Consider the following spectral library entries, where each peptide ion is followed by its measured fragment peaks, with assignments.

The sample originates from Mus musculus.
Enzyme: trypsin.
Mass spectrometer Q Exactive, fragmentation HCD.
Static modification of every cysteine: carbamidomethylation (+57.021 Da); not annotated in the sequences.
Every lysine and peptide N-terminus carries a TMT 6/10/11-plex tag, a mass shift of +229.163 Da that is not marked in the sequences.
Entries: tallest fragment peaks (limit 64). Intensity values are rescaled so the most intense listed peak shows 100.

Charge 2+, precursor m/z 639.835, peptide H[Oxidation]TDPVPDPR
102.056(1)
112.087(3) <Imm-R-NH3>
115.087(3)
116.071(3)
120.081(1)
140.082(4)
157.109(2) <y1-H2O>
158.093(5) <y1-NH3>
158.118(2)
169.134(1)
173.150(1)
175.119(39) <y1>
175.157(1)
185.103(1)
186.076(2)
188.128(1)
194.129(2)
195.113(2)
204.135(1)
209.056(1)
212.139(2)
213.123(2)
226.083(1)
230.170(7) <cleaved tag>
247.197(4)
254.161(7) <y2-H2O>
255.145(7) <y2-NH3>
262.151(2)
272.172(100) <y2>
301.208(2)
315.166(1)
376.276(1)
383.224(4) <b1>
456.278(3) <a2>
464.269(2)
484.271(1) <b2>
505.263(1)
527.315(4)
539.340(4)
555.273(1)
581.289(2) <b3-H2O>
594.382(1)
599.299(37) <b3>
680.372(2) <y6>
696.353(1) <b4>
767.425(9) <a5>
795.421(8) <b5>
1007.500(7) <b7>
Probability: 90%